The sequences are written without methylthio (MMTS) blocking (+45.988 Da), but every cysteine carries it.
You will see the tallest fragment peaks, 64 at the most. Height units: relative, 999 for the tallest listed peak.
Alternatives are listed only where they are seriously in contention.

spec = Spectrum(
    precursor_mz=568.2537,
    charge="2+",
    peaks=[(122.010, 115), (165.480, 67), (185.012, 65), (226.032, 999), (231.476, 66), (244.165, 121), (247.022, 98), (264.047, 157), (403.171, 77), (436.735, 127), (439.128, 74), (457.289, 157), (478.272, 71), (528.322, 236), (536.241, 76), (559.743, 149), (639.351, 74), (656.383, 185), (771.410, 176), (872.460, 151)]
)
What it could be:
- CNTDQAGRPK (prob. 99%)
Elemental formula: C43H74N16O16S2
Theoretical neutral mass: 1134.4910 Da
Mass error: +1.6 ppm
Intensity explained: 54%
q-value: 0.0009
Protein's organism: Homo sapiens
Neutral mass: 1134.493 Da
Peaks accounted for:
122.010,a1
244.165,y2
247.022,b2-NH3
264.047,b2
436.735,y8^2+
457.289,y4
528.322,y5
559.743,prec-NH3^2+
639.351,y6-NH3
656.383,y6
771.410,y7
872.460,y8

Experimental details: Organism of origin: Homo sapiens. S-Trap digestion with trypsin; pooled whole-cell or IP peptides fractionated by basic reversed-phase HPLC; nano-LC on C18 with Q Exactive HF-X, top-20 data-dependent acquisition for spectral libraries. Conditions of this sample: strain: HEK293T; material: whole-cell lysate; extract: none (whole-cell digest); pool: Control-PEROXO and HA-PEROXO cells combined, high pH fractionated. Proteolytic enzyme: trypsin. Mass spectrometer: Q Exactive HF-X.